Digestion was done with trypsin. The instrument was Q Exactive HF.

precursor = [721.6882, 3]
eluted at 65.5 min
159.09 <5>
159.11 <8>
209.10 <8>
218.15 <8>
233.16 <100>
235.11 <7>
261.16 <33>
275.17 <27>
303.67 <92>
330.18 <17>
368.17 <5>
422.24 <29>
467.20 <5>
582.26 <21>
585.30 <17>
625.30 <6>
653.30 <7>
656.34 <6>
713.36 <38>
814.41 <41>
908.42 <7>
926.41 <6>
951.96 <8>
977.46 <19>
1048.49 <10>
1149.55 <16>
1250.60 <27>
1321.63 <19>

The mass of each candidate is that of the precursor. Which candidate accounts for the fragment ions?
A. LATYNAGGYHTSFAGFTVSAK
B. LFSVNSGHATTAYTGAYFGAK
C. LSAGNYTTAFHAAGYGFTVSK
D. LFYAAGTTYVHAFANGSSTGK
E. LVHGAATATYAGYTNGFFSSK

Select B (LFSVNSGHATTAYTGAYFGAK).

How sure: 99%
What each peak is: 218.15 y2 +AK | 275.17 y3 +G | 422.24 y4 +F | 585.30 y5 +Y | 656.34 y6 +A | 713.36 y7 +G | 814.41 y8 +T | 977.46 y9 +Y | 1048.49 y10 +A | 1149.55 y11 +T | 1250.60 y12 +T | 1321.63 y13 +A | 908.42 y18++ | 951.96 y19++ +S | 261.16 b2 +LF | 330.18 b3-H2O | 233.16 a2 | 209.10 HA internal | 235.11 FS internal